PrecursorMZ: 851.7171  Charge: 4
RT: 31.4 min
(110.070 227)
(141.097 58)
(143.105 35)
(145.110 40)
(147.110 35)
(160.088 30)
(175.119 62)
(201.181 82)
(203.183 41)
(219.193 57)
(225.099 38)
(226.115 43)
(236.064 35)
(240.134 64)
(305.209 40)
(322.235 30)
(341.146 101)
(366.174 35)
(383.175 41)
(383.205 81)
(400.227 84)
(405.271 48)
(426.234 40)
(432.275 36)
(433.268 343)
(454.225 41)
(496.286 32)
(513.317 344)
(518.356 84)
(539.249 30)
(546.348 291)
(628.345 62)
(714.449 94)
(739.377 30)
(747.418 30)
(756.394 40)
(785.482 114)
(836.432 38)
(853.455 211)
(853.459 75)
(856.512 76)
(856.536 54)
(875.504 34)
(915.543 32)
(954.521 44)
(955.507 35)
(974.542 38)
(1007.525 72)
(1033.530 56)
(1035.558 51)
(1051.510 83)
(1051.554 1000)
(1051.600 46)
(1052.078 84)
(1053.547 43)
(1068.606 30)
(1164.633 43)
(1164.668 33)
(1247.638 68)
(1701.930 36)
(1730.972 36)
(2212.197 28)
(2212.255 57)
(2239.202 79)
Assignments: 110.070 [immonium H], 175.119 [y1+], 240.134 [int PAA], 341.146 [int PQD], 366.174 [int DHI], 383.205 [y3-NH3+], 400.227 [y3+], 405.271 [a1+], 433.268 [b1+], 496.286 [y4-NH3+], 513.317 [y4+], 518.356 [a2+], 539.249 [int PTPQD], 546.348 [b2+], 628.345 [y5+], 714.449 [b4+], 739.377 [y6-NH3+], 747.418 [b16+++], 756.394 [y6+], 785.482 [b5+], 836.432 [y7-NH3+], 853.455 [y7+], 856.512 [b6+], 915.543 [b12++], 974.542 [int PDK[+304.2054]TEV], 1033.530 [y9-H2O+], 1051.554 [y9+], 1052.078 [b15++], 1068.606 [b8+], 1164.633 [y10+], 1730.972 [b11+]
Best candidate: [+304.2054]-QLPAAAPDK[+304.2054]TEVTGDHIPTPQDLPQR
Assignment confidence: confident
Modifications: an iTRAQ 8-plex tag on the N-terminus and an iTRAQ 8-plex tag on K9; Molecular formula: C135[13C]14H243N41[15N]2O47; Theoretical neutral mass: 3402.8357 Da; Intensity explained: 71%; Protein match: cAMP-regulated phosphoprotein 19 (Arpp19, P56212); Protein's organism: Mus musculus; Order taken from the database: P3-A4, P7-D8, K9-E11, T13-D15, P18-T19, P24-Q25

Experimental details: Taxonomy: Mus musculus. Recorded for this sample: material: cultured fibroblast cells; time: 24 h treatment; medium: DMEM with 10% fetal bovine serum; mixed in run: normal NIH-3T3 and Ras-transformed NIH-3T3 cells treated with vehicle (DMSO), geldanamycin, PU-H71 or pochoxime A. The proteins were cleaved with trypsin. MS/MS acquired on TripleTOF 5600.